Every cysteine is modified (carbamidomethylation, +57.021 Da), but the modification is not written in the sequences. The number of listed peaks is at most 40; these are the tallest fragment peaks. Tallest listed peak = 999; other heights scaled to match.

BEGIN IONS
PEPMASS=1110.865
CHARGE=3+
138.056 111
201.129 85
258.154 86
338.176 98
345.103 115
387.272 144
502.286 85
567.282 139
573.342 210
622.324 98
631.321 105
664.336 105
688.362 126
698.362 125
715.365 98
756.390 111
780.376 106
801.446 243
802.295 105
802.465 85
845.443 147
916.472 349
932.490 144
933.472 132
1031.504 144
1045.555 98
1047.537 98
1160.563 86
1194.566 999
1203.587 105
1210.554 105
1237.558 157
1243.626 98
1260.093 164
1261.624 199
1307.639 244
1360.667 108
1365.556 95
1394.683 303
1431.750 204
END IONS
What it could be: {"TEEKPIFSLDTVASAESMSIYDDIDADVLR": 0.99}
Modifications: none
Formula: C144H228N34O54S
Intensity explained: 66%
Bond coverage: 16 of 29
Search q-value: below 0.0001
Protein match: ATP synthase subunit gamma (ATP5C1, A0A0B8RW24)
Location: 198-227
Protein's organism: Sus scrofa
Order not fixed by the main ion series: T1-I6, V12-A13, S14-M18, A26-D27, V28-R30
Labelled peaks:
m/z 387.272: y3
m/z 567.282: b5-H2O
m/z 573.342: y5
m/z 622.324: b11-H2O(2+)
m/z 631.321: b11(2+)
m/z 688.362: y6
m/z 698.362: b6
m/z 801.446: y7
m/z 845.443: b7
m/z 916.472: y8
m/z 932.490: b8
m/z 1031.504: y9
m/z 1045.555: b9
m/z 1160.563: b10
m/z 1194.566: y10
m/z 1243.626: b11-H2O
m/z 1261.624: b11
m/z 1307.639: y11
m/z 1394.683: y12
m/z 1431.750: b13

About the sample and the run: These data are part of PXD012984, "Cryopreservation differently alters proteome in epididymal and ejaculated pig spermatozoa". This one is from Sus scrofa domesticus. Sample details: material: spermatozoa. The digest was prepared with trypsin. The mass spectrometer was TripleTOF 5600.